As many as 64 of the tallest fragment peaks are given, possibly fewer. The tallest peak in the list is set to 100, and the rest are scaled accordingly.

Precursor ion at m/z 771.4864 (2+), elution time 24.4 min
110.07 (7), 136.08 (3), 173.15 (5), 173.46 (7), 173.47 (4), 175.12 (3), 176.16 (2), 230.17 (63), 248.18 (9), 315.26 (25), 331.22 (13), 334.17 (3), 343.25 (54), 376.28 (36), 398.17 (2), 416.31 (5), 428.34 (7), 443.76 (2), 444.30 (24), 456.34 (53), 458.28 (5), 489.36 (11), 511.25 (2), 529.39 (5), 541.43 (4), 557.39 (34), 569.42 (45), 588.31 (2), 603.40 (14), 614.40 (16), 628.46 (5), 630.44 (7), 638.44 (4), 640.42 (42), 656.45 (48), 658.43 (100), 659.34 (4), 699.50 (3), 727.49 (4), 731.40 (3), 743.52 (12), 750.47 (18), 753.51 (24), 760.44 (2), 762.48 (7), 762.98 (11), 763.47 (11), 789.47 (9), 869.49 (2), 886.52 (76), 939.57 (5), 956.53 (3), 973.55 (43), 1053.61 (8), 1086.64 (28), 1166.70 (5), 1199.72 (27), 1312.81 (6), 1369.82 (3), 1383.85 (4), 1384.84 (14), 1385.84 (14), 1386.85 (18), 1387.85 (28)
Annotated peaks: 376.28 y1 +K(tmt), 489.36 y2 +I, 603.40 y3 +N, 789.47 y5 +GE, 886.52 y6 +P, 443.76 y6(2+), 973.55 y7 +S, 1086.64 y8 +L, 1199.72 y9 +I, 343.25 b1 +(tmt)-I, 456.34 b2 +I, 569.42 b3 +L, 656.45 b4 +S, 753.51 b5 +P, 939.57 b7 +GE, 1053.61 b8 +N, 1166.70 b9 +I, 869.49 y6-NH3, 956.53 y7-NH3, 638.44 b4-H2O, 315.26 a1, 428.34 a2, 541.43 a3, 628.46 a4, 762.48 precursor-H2O(2+), 762.98 precursor-NH3(2+), 398.17 internal-PGEN, 511.25 internal-PGENI, 230.17 cleaved tag
Candidates, best first:
* (tmt)-IILSPGENIK(tmt) (prob. 0.99)
Elemental formula: C65[13C]8H126N14[15N]2O19 | Mass error: -0.8 ppm | Source protein: Putative curved DNA-binding protein (CTHT_0023380, G0S4S7) | Species: Chaetomium thermophilum | Neutral mass: 1540.958 Da

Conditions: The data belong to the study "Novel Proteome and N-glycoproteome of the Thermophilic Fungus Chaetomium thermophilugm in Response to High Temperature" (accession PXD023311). Organism of origin: Thermochaetoides thermophila. Sample details: strain: CGMCC 3.17990; material: mycelium; medium: CCM medium; time: 3 days growth; temperature: 30, 50 and 55 °C mixed in one TMT set; fraction: 15. Peptides were generated by digestion with trypsin. Fragmentation: HCD; instrument: Q Exactive Plus.